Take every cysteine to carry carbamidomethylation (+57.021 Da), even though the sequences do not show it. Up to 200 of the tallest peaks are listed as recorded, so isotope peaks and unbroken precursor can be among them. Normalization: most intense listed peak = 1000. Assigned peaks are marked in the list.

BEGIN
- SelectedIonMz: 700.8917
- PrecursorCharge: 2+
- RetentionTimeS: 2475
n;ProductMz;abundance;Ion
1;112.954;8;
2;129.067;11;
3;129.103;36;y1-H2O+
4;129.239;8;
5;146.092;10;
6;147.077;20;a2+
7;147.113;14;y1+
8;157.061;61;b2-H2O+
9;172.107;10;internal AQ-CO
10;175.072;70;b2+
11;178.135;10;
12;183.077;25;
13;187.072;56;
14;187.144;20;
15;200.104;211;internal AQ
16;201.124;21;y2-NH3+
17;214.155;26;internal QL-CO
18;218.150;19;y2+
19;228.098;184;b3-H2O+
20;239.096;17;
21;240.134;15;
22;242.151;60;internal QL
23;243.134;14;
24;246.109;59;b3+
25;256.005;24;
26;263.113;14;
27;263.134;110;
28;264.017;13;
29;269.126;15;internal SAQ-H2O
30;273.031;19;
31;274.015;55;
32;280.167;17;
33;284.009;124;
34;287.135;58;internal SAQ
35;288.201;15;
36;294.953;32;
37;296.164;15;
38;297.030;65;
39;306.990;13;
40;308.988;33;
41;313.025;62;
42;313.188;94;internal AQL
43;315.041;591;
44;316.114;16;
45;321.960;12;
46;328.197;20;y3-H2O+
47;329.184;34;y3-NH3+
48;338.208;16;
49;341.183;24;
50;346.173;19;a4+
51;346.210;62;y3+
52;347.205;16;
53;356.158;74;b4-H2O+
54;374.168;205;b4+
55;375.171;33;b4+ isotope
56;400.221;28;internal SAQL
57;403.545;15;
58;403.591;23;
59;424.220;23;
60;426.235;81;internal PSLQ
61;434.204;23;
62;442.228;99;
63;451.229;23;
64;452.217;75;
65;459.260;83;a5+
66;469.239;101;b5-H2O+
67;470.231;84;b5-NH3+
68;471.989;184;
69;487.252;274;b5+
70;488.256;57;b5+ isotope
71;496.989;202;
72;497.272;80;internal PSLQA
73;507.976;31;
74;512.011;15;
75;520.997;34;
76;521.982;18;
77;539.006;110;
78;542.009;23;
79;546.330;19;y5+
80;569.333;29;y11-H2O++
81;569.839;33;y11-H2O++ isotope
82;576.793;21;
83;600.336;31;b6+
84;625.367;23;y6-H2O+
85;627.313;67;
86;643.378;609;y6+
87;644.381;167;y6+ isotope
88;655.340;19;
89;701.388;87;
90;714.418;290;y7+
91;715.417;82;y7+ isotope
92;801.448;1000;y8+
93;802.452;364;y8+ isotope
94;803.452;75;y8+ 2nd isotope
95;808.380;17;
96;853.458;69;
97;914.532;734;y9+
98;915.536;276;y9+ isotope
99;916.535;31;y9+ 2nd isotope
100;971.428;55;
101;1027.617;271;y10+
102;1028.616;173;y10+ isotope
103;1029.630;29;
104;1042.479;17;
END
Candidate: SSAQLISAPSLQAK, high
Chemical formula: C60H105N17O21
Precursor error: +1.3 ppm
Explained intensity: 70%
Bond coverage: 11 of 13
Protein match: Transcriptional enhancer factor TEF-4 (TEAD2, Q15562)
Taxon: Homo sapiens
Order taken from the database: S10-L11

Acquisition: Source organism: Homo sapiens. The data were collected using HCD fragmentation.